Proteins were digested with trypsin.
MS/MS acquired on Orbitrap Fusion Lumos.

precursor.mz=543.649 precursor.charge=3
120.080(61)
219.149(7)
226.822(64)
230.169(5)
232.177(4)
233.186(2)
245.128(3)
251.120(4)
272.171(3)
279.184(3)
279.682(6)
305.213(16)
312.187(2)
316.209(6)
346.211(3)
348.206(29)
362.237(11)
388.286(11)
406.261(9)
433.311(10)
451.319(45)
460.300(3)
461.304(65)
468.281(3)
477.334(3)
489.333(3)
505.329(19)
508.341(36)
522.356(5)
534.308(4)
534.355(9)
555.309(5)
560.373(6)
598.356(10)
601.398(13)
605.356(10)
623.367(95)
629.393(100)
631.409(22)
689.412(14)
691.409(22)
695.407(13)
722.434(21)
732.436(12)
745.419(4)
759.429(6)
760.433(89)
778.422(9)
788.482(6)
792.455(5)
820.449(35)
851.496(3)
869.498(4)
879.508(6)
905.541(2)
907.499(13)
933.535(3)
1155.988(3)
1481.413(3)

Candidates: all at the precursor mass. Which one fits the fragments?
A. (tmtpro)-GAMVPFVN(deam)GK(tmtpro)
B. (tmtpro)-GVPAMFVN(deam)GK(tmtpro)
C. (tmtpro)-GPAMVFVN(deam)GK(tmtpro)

(tmtpro)-GVPAMFVN(deam)GK(tmtpro), candidate B. The b and y ion matches total 9 for A, 11 for B and 9 for C.

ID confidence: 0.99
Peak identities:
- 120.080: Imm-F
- 305.213: whole tag
- 312.187: y3^2
- 362.237: b1
- 433.311: a2
- 451.319: y1
- 461.304: b2
- 508.341: y2
- 601.398: a4
- 605.356: y3-18
- 623.367: y3
- 629.393: b4
- 722.434: y4
- 732.436: a5
- 760.433: b5
- 869.498: y5
- 879.508: a6
- 907.499: b6